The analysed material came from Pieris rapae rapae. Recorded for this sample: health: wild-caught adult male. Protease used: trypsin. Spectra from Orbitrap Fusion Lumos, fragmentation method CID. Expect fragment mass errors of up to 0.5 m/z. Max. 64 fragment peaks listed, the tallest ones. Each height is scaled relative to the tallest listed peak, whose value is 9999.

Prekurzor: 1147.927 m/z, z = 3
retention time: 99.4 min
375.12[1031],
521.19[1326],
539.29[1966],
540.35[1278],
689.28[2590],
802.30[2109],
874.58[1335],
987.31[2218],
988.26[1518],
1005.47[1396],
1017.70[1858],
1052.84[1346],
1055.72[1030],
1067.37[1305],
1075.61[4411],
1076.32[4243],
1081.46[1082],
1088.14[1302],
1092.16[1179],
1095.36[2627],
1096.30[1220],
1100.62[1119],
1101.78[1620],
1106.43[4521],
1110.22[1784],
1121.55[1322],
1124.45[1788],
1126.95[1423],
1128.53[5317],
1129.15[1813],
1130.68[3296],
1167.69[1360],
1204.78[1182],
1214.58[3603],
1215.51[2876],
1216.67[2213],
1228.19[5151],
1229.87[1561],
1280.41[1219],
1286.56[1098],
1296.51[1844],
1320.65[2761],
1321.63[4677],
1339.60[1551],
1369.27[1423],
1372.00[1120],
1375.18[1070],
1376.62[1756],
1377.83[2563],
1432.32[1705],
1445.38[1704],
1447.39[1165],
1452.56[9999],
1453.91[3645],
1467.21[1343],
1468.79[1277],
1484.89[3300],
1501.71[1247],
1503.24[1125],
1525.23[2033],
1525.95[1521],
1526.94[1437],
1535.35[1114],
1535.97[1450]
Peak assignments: y3 375.12, y6 689.28, y7 802.30, y9 987.31, y10 1100.62, y11 1214.58, y26^2 1375.18, y28^2 1452.56, y29^2 1501.71, b6 539.29, b12 1167.69, b25^2 1228.19, b27^2 1320.65, b30^2 1484.89, b6-H2O 521.19, b31-H2O^2 1525.23, y9+i 988.26, y11+i 1215.51
Call: TVPAAVPGITFLSGGQSEEEASVNLNAINTVDLK
Confidence: very likely
Competing matches: none
Elemental formula: C150H245N39O53
Calculated mass: 3440.7675 Da
Explained intensity: 35%
Bonds covered: 11 of 33
Order not shown by the fragments: T1-A5, P7-G8, I9-L12, S13-V23, N26-A27, N29-T30, D32-K34